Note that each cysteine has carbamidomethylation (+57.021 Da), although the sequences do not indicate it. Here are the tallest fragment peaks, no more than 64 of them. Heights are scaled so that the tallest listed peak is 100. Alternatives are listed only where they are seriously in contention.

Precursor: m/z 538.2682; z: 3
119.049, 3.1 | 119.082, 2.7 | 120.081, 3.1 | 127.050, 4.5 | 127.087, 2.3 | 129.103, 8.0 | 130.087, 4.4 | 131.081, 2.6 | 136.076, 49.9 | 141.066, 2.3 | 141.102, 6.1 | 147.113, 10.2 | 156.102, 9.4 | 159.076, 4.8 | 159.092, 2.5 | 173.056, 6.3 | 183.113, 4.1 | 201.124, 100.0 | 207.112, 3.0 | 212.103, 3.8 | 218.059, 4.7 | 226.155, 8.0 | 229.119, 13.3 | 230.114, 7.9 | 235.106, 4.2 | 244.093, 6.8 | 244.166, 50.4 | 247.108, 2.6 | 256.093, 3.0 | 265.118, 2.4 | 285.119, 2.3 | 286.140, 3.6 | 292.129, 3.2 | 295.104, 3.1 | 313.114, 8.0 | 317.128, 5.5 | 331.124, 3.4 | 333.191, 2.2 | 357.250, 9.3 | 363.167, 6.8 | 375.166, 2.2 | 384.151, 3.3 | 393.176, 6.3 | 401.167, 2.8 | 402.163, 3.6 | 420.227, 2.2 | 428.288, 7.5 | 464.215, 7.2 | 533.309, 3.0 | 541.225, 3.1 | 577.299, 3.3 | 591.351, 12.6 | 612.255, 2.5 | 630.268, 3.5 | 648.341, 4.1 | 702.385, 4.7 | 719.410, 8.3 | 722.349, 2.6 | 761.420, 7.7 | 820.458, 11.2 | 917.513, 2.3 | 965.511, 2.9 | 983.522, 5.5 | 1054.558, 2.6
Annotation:
147.11 y1
244.17 y2
357.25 y3
428.29 y4
591.35 y5
719.41 y6
820.46 y7
983.52 y8
1054.56 y9
229.12 b2
286.14 b3
401.17 b4
630.27 b7
129.10 y1-H2O
130.09 y1-NH3
226.16 y2-H2O
702.39 y6-NH3
965.51 y8-H2O
541.23 b6-H2O
201.12 a2
131.08 AS-CO internal
141.07 AS-H2O internal
159.08 AS internal
173.06 GD internal
207.11 AY-CO internal
212.10 TQ-H2O internal
230.11 TQ internal
235.11 AY internal
244.09 GDA internal
247.11 YT-H2O internal
265.12 YT internal
292.13 QY internal
331.12 GDAS internal
363.17 QYA internal
375.17 YTQ-H2O internal
393.18 YTQ internal
464.22 AYTQ internal
136.08 Y immonium
Sequence: DIGDASAYTQYALPK
Confidence in the match: 0.99
Mods: none
Molecular formula: C72H109N17O25
Monoisotopic mass: 1611.7781 Da
Precursor error: +2.9 ppm
Intensity explained: 80%
Precursor neutral mass: 1611.783 Da
Order not fixed by the main ion series: D1-I2, A5-S6

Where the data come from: enzyme=trypsin. The technique used to fragment the peptides was HCD.